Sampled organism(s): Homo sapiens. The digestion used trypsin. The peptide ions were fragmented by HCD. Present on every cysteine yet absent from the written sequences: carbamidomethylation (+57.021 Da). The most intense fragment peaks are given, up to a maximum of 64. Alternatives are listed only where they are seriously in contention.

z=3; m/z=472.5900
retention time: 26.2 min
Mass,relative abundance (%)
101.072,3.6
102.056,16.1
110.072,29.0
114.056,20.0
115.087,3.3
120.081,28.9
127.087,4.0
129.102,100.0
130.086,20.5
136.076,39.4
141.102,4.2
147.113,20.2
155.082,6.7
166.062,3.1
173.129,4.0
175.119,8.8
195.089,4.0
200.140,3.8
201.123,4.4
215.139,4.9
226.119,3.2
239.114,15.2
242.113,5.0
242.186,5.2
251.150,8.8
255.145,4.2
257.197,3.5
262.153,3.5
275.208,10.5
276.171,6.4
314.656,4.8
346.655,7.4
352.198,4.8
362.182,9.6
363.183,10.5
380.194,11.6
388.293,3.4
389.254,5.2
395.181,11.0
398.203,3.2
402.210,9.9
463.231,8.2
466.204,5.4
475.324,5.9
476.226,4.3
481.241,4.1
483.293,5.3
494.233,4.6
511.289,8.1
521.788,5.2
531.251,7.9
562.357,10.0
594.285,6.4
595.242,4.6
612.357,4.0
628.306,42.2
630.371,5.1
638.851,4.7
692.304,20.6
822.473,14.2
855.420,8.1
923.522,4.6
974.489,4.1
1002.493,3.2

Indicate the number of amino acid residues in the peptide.
Residue count: 12.

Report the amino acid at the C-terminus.
K, that is, lysine.

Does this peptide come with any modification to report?
Yes, specifically acetylation on the N-terminus.

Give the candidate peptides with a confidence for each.
[Acetyl]-AEIHTPYSSLKK
Conf.: 99%
Could also be: none found

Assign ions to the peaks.
imm E: 102.056
imm H: 110.072
b(1): 114.056
y(1)-H2O: 129.102
y(1)-NH3: 130.086
imm Y: 136.076
y(1): 147.113
y(2)-H2O: 257.197
y(2): 275.208
int. IHT: 352.198
int. EIH-H2O: 362.182
int. EIH: 380.194
y(3): 388.293
y(4): 475.324
int. EIHT: 481.241
y(9)-H2O++: 521.788
y(5): 562.357
b(5): 594.285
y(7): 822.473
y(8): 923.522

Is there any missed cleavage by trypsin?
It contains 1, located after K11.

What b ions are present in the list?
b1 and b5.